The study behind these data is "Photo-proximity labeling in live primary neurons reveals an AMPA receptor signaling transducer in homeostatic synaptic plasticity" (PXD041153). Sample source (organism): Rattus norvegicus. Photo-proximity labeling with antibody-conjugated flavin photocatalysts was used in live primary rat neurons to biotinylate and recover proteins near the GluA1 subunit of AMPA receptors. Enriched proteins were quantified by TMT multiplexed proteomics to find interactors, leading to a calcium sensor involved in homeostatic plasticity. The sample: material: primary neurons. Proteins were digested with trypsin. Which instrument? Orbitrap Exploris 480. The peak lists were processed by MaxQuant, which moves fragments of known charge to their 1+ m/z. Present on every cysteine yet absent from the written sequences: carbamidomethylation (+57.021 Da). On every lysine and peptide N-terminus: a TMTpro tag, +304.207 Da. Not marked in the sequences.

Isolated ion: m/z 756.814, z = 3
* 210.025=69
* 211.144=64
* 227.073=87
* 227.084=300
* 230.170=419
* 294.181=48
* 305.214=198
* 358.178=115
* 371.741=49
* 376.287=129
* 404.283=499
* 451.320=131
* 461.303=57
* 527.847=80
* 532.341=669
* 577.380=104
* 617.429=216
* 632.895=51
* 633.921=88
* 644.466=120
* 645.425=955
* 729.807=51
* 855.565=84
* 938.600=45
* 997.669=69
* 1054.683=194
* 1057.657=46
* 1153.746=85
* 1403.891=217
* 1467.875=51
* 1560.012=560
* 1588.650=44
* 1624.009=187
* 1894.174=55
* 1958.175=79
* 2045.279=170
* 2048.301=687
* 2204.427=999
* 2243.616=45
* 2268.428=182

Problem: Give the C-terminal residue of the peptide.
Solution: Lysine, symbol K.

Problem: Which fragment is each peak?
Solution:
m/z 451.320: y1 +K
m/z 997.669: y3 +NK
m/z 1054.683: y4 +G
m/z 527.847: y4^2
m/z 1153.746: y5 +V
m/z 577.380: y5^2
m/z 633.921: y6^2 +L
m/z 1624.009: y9 +PIM[Oxidation]
m/z 404.283: b1 +V
m/z 532.341: b2 +Q
m/z 645.425: b3 +I
m/z 855.565: b5 +PI
m/z 1560.012: y9-64
m/z 938.600: b6-64
m/z 376.287: a1
m/z 617.429: a3
m/z 2268.428: prec
m/z 211.144: int(IP)
m/z 358.178: int(PIM[Oxidation])
m/z 305.214: cleaved tag

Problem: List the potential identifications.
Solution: VQIPIM[Oxidation]LVGNKK
Certainty: 99%

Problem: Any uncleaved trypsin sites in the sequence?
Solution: 1 (after K11).

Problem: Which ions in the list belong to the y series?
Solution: y1, y3, y4, y5, y6 and y9.